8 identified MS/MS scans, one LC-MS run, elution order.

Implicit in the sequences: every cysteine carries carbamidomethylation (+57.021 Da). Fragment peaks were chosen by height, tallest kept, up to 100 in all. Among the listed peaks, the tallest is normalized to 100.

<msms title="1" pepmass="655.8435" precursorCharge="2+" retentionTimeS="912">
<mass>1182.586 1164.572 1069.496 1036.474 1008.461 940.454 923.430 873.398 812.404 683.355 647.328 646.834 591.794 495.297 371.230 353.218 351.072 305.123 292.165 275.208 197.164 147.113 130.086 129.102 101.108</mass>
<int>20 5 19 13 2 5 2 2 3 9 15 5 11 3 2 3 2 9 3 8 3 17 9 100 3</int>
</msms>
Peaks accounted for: y1 +K (147.113) | y2 +K (275.208) | y4 +GY (495.297) | y6 +MG (683.355) | y7 +E (812.404) | y8 +Q (940.454) | y9 +E (1069.496) | y10 +L (1182.586) | y10++ (591.794) | b3 +KLE (371.230) | b9 (1036.474) | b10 +K (1164.572) | y1-H2O (129.102) | y1-NH3 (130.086) | y8-NH3 (923.430) | b3-H2O (353.218) | a1 (101.108) | prec-H2O++ (646.834) | prec-NH3++ (647.328) | internal YK (292.165)
Match: KLEQEMGGYKK 0.99
Protein's organism: Psylliodes chrysocephalus

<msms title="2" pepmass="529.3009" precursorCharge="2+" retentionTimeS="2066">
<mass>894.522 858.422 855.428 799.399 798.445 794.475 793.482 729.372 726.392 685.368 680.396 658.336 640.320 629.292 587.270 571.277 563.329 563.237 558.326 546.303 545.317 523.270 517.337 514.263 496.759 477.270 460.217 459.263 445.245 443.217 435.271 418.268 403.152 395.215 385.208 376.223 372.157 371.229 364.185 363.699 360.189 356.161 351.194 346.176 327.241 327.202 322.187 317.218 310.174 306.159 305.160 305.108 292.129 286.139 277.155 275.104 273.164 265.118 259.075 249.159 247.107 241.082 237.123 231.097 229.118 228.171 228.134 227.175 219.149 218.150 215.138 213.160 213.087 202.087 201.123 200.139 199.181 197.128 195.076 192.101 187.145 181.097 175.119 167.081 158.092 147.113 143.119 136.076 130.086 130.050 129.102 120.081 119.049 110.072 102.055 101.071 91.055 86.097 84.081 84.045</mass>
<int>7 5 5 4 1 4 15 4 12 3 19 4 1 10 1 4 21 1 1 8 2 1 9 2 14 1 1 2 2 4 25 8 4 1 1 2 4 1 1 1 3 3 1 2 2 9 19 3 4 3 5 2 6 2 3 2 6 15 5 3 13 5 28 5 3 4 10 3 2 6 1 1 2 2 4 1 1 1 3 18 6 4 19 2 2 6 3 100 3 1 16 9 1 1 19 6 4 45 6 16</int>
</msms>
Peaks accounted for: y1 +K (147.113) | y2 +A (218.150) | y3 +V (317.218) | y4 +T (418.268) | y5 +V (517.337) | y6 +Y (680.396) | y7 +I (793.482) | y8 +T (894.522) | b2 +YT (265.118) | y1-H2O (129.102) | y1-NH3 (130.086) | y2-H2O (200.139) | y2-NH3 (201.123) | b2-H2O (247.107) | b3-H2O (360.189) | a2 (237.123) | internal TI-CO (187.145) | internal TI-H2O (197.128) | internal TI (215.138) | internal IY-CO (249.159) | internal IY (277.155) | internal YVT-H2O (346.176) | internal YVT (364.185) | internal VTVA (371.229) | internal IYV (376.223) | internal TIYV (477.270) | Imm-K-NH3 (84.081) | Imm-L/I (86.097) | Imm-Y (136.076)
Match: YTIYVTVAK 0.99
Protein's organism: Psylliodes chrysocephalus
Likely also present: VKVEDSAEYQIFR/3 at m/z 528.61, with y1 (175.119) | b2 (228.171) | y2 (322.187) | b3 (327.241) | y3 (435.271) | y4 (563.329) | b6 (658.336) | y5 (726.392) | b7 (729.372) | b8 (858.422)

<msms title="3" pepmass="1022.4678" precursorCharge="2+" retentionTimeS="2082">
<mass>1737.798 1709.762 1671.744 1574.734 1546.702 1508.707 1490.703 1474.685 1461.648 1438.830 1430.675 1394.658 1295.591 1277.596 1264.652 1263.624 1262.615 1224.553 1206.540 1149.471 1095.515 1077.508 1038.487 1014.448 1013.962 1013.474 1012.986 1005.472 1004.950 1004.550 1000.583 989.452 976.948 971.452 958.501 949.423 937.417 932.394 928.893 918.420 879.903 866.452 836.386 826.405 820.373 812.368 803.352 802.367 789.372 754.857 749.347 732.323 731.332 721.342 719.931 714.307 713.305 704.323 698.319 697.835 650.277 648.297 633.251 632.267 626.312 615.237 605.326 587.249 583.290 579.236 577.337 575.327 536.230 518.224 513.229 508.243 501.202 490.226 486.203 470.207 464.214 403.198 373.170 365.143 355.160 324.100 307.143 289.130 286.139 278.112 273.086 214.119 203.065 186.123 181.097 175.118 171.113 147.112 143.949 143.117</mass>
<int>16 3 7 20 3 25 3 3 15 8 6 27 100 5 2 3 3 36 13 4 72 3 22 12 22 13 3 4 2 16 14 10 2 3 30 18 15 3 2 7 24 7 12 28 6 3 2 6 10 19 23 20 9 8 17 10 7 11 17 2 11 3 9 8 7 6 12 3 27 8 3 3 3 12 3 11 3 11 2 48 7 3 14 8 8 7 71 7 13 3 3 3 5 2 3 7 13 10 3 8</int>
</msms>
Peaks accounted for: y1 +K (147.112) | y2 +C (307.143) | y3 +Y (470.207) | y4 +I (583.290) | y5 +D (698.319) | y6 +K (826.405) | y8 +PD (1038.487) | y9 +G (1095.515) | y10 +E (1224.553) | y11 +A (1295.591) | y11++ (648.297) | y12 +V (1394.658) | y12++ (697.835) | y13 +N (1508.707) | y13++ (754.857) | y14++ +Y (836.386) | y15++ +S (879.903) | y16++ +D (937.417) | b2 +GL (171.113) | b3 +D (286.139) | b4 +S (373.170) | b5 +Y (536.230) | b6 +N (650.277) | b7 +V (749.347) | b8 +A (820.373) | b9 +E (949.423) | b14 (1461.648) | b14++ (731.332) | b15 +I (1574.734) | b16 +Y (1737.798) | y2-H2O (289.130) | y9-H2O (1077.508) | y10-H2O (1206.540) | y11-H2O (1277.596) | y13-H2O (1490.703) | y16-NH3++ (928.893) | b4-H2O (355.160) | b5-H2O (518.224) | b6-H2O (632.267) | b6-NH3 (633.251) | b7-NH3 (732.323) | b8-H2O (802.367) | b8-NH3 (803.352) | b9-NH3 (932.394) | a2 (143.117) | a5 (508.243) | prec-H2O++ (1013.474) | prec-NH3++ (1013.962) | internal NV-CO (186.123) | internal DS (203.065) | internal NV (214.119) | internal YN (278.112) | internal YC (324.100) | internal SYN (365.143) | internal SYNV (464.214)
Match: GLDSYNVAEGPDKDIYCK 0.99
Protein's organism: Psylliodes chrysocephalus

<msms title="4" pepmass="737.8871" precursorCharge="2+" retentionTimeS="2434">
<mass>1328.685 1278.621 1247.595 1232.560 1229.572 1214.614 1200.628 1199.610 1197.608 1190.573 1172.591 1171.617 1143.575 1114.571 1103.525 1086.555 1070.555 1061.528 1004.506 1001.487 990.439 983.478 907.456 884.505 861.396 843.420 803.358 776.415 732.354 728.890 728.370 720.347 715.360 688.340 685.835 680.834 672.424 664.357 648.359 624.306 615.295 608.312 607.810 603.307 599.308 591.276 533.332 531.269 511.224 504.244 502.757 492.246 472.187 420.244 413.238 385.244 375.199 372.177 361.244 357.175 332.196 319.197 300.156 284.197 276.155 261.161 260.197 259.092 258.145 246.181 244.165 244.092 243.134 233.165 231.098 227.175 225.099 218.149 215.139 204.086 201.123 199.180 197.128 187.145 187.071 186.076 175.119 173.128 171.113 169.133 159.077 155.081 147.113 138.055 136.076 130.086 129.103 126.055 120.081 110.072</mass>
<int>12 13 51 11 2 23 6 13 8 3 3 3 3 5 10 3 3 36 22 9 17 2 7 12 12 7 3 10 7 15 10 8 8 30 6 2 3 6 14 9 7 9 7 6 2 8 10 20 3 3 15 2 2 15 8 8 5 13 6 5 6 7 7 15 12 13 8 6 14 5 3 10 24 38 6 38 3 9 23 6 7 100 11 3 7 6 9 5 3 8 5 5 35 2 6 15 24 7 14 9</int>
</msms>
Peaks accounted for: y1 +K (147.113) | y2 +E (276.155) | y4 +WE (591.276) | y6 +PD (803.358) | y9 +ALR (1143.575) | y10 +A (1214.614) | y10++ (607.810) | y11++ +I (664.357) | b2 +FI (261.161) | b3 +A (332.196) | b6 +ALR (672.424) | b7++ +P (385.244) | b8 +D (884.505) | b10 +WE (1199.610) | b11 +E (1328.685) | y1-H2O (129.103) | y1-NH3 (130.086) | y2-H2O (258.145) | y10-NH3 (1197.608) | y10-NH3++ (599.308) | a2 (233.165) | prec-H2O++ (728.890) | Imm-F (120.081) | y10++ 13C (608.312)
Match: FIAALRPDWEEK 0.95
Protein's organism: Psylliodes chrysocephalus
Likely also present: LIGEGPMQDITTAK/2 at m/z 737.38, with y2 (218.149) | b2 (227.175) | b3 (284.197) | y3 (319.197) | b4 (413.238) | y4 (420.244) | y5 (533.332) | y6 (648.359) | y7 (776.415) | y8 (907.456) | y9 (1004.506) | y10 (1061.528) | y11 (1190.573) | y12 (1247.595)

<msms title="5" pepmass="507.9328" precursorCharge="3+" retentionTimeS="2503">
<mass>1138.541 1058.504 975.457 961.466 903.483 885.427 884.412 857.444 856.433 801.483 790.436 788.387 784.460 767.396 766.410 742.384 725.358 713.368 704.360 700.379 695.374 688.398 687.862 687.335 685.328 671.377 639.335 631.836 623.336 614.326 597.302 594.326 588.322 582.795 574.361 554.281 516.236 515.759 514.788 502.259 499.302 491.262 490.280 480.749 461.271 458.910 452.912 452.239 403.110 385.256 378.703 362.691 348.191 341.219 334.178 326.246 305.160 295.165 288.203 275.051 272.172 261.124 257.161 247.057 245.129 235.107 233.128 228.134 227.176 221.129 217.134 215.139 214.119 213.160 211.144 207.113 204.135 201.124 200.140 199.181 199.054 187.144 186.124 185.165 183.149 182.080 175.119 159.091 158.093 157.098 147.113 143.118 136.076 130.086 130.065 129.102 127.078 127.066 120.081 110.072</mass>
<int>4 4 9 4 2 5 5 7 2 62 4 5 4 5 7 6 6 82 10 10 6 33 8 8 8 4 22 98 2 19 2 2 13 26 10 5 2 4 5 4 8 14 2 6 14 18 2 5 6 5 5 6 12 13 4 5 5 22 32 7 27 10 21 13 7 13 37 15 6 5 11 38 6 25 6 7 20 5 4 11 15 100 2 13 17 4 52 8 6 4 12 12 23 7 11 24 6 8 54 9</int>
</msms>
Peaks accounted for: y1 +K (147.113) | y2 +G (204.135) | y5 +NYI (594.326) | y6 +T (695.374) | y6++ (348.191) | y7 +A (766.410) | y8++ +H (452.239) | y9++ +G (480.749) | y10++ +F (554.281) | y11++ +G (582.795) | y12++ +L (639.335) | y13++ +P (687.862) | y13+++ (458.910) | b2 +FP (245.129) | y1-H2O (129.102) | y1-NH3 (130.086) | y2-H2O (186.124) | a2 (217.134) | prec-NH3+++ (502.259) | Imm-H (110.072) | Imm-F (120.081) | Imm-Y (136.076)
Match: FPLGFGHATNYIGK 0.99
Protein's organism: Psylliodes chrysocephalus

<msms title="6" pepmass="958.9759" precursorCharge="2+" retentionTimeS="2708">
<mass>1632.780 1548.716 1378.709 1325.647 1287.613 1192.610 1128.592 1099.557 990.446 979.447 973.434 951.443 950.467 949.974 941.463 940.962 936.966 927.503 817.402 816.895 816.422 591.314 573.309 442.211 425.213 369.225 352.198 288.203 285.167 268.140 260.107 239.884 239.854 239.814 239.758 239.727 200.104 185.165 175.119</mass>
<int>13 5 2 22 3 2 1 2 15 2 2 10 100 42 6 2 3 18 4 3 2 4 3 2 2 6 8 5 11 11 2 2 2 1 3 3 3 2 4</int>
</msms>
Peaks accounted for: y1 +R (175.119) | y3 +PP (369.225) | y9 (927.503) | y11 +GD (1099.557) | y13 +GM (1287.613) | y16 +PTF (1632.780) | y16++ (816.895) | b2 +QR (285.167) | b9 (990.446) | b15 (1548.716) | y3-NH3 (352.198) | b2-NH3 (268.140) | prec-H2O++ (949.974) | prec-NH3++ (950.467) | y16++ 13C (817.402)
Match: QRPTFGMGDSLGGPFPPR 0.90
Protein's organism: Psylliodes chrysocephalus

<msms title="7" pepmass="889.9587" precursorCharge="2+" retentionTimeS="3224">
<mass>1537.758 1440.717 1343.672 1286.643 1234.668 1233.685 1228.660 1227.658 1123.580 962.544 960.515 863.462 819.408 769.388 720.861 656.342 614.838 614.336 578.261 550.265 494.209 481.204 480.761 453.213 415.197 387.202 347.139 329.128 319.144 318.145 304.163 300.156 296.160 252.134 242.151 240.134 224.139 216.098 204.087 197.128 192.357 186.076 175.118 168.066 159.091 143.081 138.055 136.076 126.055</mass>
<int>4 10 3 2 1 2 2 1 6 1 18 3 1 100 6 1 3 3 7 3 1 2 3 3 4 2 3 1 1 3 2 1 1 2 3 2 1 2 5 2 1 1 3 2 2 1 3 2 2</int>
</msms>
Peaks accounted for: y1 +R (175.118) | y2 +E (304.163) | y7 (863.462) | y8 +P (960.515) | y8++ (480.761) | y9 +Y (1123.580) | y10 +Y (1286.643) | y11 +G (1343.672) | y12 +P (1440.717) | y12++ (720.861) | y13 +P (1537.758) | y13++ (769.388) | b2 +AA (143.081) | b3 +V (242.151) | b7 (656.342) | b8 +Y (819.408) | b3-H2O (224.139) | internal VP (197.128) | internal PPG (252.134) | internal PGY (318.145) | internal PPGY (415.197) | internal PPGYY (578.261) | Imm-Y (136.076)
Match: AAVPPGYYPPSVLYER 0.99
Protein's organism: Psylliodes chrysocephalus

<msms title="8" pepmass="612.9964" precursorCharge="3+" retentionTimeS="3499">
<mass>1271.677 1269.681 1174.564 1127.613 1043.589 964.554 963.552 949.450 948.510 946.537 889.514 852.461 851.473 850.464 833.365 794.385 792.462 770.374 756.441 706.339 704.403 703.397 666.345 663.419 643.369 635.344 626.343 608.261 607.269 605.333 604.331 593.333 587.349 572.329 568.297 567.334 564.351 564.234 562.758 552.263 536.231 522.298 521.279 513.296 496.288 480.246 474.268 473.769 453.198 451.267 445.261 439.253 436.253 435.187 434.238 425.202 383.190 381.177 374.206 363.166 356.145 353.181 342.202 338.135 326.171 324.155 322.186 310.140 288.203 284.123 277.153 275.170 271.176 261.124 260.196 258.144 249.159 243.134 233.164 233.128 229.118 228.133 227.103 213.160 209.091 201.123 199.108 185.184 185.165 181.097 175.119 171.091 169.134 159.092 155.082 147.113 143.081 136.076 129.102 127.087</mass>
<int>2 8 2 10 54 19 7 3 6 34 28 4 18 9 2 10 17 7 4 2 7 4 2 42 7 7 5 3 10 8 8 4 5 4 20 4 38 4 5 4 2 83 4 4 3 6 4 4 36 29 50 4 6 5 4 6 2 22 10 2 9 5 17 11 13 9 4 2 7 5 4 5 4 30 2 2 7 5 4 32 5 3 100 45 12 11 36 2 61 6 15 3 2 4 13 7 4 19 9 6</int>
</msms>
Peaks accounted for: y1 +R (175.119) | y2 +L (288.203) | y3 +Y (451.267) | y4 +I (564.351) | y5 +V (663.419) | y6 +E (792.462) | y7 +P (889.514) | y7++ (445.261) | y8 +G (946.537) | y8++ (473.769) | y9 +P (1043.589) | y9++ (522.298) | y11 +PE (1269.681) | y11++ (635.344) | b2 +VI (213.160) | b3 +E (342.202) | b4 +P (439.253) | b5 +E (568.297) | b7 +PE (794.385) | b11 (1174.564) | y2-NH3 (271.176) | y3-NH3 (434.238) | y7-H2O++ (436.253) | y9-H2O++ (513.296) | y11-H2O++ (626.343) | a2 (185.165) | internal PG-CO (127.087) | internal PG (155.082) | internal EP-CO (199.108) | internal EV-CO (201.123) | internal EP-H2O (209.091) | internal EP (227.103) | internal EV (229.118) | internal IE (243.134) | internal IY-CO (249.159) | internal IY (277.153) | internal EPG (284.123) | internal PEP (324.155) | internal PEV (326.171) | internal EPE-H2O (338.135) | internal EPE (356.145) | internal PEPG (381.177) | internal GPEV (383.190) | internal EPEP (453.198) | internal PGPEV (480.246) | internal PGPEVI (593.333) | internal PEPEPG (607.269) | Imm-Y (136.076) | y8++ 13C (474.268)
Match: VIEPEPEPGPEVIYLR 0.99
Protein's organism: Psylliodes chrysocephalus

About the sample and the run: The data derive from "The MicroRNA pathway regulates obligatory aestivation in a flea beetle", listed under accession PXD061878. The sample was sourced from Psylliodes chrysocephalus. Recorded for this sample: material: whole body, adult females (pool of 4). Enzymatic digestion was performed using trypsin. Fragmentation was carried out by HCD, with Q Exactive as the instrument.